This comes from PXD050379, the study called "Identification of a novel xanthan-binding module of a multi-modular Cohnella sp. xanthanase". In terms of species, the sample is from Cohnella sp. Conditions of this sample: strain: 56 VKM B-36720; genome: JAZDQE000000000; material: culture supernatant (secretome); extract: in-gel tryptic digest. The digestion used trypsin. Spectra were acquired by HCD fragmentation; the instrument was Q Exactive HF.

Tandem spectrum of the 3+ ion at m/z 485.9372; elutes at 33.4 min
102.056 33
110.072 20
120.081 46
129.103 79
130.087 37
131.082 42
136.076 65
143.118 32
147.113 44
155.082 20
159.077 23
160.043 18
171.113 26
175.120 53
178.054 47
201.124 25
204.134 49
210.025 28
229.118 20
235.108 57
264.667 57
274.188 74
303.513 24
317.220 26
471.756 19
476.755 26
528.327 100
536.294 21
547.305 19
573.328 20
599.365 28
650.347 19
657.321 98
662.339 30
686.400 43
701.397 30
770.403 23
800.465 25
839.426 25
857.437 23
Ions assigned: -
Hits: unassigned